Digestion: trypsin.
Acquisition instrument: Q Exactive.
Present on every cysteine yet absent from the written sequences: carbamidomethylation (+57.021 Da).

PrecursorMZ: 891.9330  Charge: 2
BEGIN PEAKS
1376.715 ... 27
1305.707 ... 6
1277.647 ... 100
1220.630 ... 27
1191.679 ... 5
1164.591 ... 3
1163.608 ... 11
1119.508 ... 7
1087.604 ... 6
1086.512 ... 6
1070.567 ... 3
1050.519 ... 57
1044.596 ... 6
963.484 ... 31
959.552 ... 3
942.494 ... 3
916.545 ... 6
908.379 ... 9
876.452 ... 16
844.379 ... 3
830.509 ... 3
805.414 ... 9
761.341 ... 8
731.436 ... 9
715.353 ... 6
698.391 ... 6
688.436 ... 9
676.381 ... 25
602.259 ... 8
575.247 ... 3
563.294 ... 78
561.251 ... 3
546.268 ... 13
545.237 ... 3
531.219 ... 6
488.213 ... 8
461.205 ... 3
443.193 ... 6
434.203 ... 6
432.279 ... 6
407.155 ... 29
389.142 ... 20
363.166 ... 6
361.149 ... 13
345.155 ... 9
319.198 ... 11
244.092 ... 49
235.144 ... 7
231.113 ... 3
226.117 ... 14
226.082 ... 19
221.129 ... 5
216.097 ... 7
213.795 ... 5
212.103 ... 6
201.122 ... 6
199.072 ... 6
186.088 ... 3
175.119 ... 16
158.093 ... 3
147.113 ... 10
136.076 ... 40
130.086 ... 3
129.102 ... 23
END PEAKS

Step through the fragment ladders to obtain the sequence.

The 2+ precursor at m/z 891.9330 corresponds to a neutral mass of 1781.851 Da.

y ions read from the C-terminal end; the starting point is water plus a proton (19.018):
y1 175.119: +156.101 = R
y ion 563.294: +388.175 = an unassigned stretch
y ion 676.381: +113.087 = L/I
y ion 805.414: +129.033 = E
y ion 876.452: +71.038 = A
y ion 963.484: +87.032 = S
y ion 1050.519: +87.035 = S
y ion 1163.608: +113.089 = L/I
y ion 1220.630: +57.022 = G
y ion 1277.647: +57.017 = G
y ion 1376.715: +99.068 = V
What is left from the last y ion to MH+: 406.14 = an unassigned stretch

Reading the b ions from the N-terminus, with a proton (1.007) as the start:
b2 244.092: +243.085 = a gap that could be D + Q, or E + N, or G + W
b3 407.155: +163.063 = Y

From these steps alone: [gap 243.085]YVGGLSSAEL[gap 388.175]R. Each L may be isoleucine.

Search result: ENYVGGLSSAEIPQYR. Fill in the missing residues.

243.085 Da is EN, whose residues add up to 243.086.
388.175 Da is PQY, whose residues add up to 388.175.
Peptide mass: 1781.858 Da (calculated).

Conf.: confident, 99%
Fragment annotation:
m/z 136.076: Y immonium
m/z 158.093: y1-NH3
m/z 175.119: y1
m/z 201.122: internal-LS
m/z 216.097: a2
m/z 226.082: b2-H2O
m/z 226.117: internal-PQ
m/z 244.092: b2
m/z 389.142: b3-H2O
m/z 407.155: b3
m/z 434.203: internal-NYVG
m/z 488.213: b4-H2O
m/z 545.237: b5-H2O
m/z 546.268: y4-NH3
m/z 563.294: y4
m/z 602.259: b6-H2O
m/z 676.381: y5
m/z 805.414: y6
m/z 876.452: y7
m/z 963.484: y8
m/z 1050.519: y9
m/z 1163.608: y10
m/z 1220.630: y11
m/z 1277.647: y12
m/z 1376.715: y13